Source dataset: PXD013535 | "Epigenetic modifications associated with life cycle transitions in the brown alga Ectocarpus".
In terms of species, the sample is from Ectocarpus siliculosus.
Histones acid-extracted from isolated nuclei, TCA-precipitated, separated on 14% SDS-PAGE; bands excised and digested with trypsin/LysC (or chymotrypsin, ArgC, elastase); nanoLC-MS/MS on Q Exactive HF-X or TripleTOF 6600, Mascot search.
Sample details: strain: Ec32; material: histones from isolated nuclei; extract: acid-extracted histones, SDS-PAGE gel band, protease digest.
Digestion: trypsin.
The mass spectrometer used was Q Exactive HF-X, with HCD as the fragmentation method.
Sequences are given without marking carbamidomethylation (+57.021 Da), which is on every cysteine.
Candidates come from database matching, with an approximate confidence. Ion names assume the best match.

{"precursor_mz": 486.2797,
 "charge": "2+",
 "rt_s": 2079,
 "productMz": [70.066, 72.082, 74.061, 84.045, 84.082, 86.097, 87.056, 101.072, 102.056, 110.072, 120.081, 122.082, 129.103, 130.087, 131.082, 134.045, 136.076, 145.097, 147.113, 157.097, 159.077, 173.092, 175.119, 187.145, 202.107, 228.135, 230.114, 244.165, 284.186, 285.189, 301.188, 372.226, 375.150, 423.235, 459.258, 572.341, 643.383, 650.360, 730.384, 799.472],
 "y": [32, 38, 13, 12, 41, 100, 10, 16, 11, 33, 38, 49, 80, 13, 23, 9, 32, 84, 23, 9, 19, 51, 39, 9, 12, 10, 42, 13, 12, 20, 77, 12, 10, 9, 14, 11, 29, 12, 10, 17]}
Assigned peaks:
- 147.113: y1
- 301.188: y3
- 372.226: y4
- 459.258: y5
- 572.341: y6
- 643.383: y7
- 799.472: y9
- 173.092: b2
- 230.114: b3
- 129.103: y1-H2O
- 130.087: y1-NH3
- 74.061: a1
- 145.097: a2
- 131.082: SA-CO internal
- 157.097: GV internal
- 159.077: SA internal
- 228.135: AGV internal
- 70.066: P immonium
- 72.082: V immonium
- 84.082: K-NH3 immonium
- 86.097: L/I immonium
Assignment: TAGVALSAPGK
Posterior probability: 0.99
Precursor mass error: +0.1 ppm
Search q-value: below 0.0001
From protein: Uncharacterized protein (Esi_0071_0036, D7G625)
Position in protein: 1504-1514
Organism: Ectocarpus siliculosus
Observed mass: 970.545 Da
Order not fixed by the main ion series: T1-A2, P9-G10